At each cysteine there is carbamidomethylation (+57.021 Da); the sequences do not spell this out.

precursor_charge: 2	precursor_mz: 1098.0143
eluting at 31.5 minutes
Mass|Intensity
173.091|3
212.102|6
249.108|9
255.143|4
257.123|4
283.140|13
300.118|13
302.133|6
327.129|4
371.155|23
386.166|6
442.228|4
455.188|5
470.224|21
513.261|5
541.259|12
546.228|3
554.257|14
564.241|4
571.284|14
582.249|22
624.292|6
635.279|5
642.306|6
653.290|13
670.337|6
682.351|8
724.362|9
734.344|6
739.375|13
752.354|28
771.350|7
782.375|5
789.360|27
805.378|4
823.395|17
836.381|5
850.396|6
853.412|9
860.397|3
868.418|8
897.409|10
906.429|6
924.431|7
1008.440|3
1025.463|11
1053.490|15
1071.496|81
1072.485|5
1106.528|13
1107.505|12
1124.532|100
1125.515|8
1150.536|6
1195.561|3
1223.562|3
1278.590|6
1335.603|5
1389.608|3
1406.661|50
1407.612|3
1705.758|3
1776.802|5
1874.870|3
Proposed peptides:
1. AGQEGKPNDQVPGGAPSDAVATE: near certain
Modified residues: none; Precursor mass error: +0.1 ppm; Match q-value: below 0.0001; Organism: Sordaria macrospora; Residues the ladder does not order: A1-Q3, G5-K6, P7-N8, P12-G13, S17-D18, V20-A21, T22-E23
What each peak is:
- 249.11: y2
- 789.36: y8
- 860.40: y9
- 1071.50: y12
- 257.12: b3
- 386.17: b4
- 571.28: b6
- 782.38: b8
- 897.41: b9
- 1025.46: b10
- 1124.53: b11
- 1278.59: b13
- 1335.60: b14
- 1406.66: b15
- 752.35: b16 2+
- 1705.76: b18
- 1776.80: b19
- 302.13: y3-H2O
- 771.35: y8-H2O
- 1053.49: y12-H2O
- 868.42: y18-NH3 2+
- 554.26: b6-NH3
- 1008.44: b10-NH3
- 1106.53: b11-H2O
- 1107.51: b11-NH3
- 173.09: int. AT
- 212.10: int. PN
- 283.14: int. PGGA
- 300.12: int. PSD
- 327.13: int. PND
- 371.16: int. APSD
- 455.19: int. PNDQ
- 470.22: int. PSDAV
- 541.26: int. PSDAVA

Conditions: The sample derives from Sordaria macrospora. Recorded for this sample: strain: R19027 (wild type); genotype: wild type; genome: PRJNA391581; material: mycelium; time: 7 days; medium: BMM liquid medium; method: trypsin digestion, pH 8. Peptides were produced with trypsin as the protease.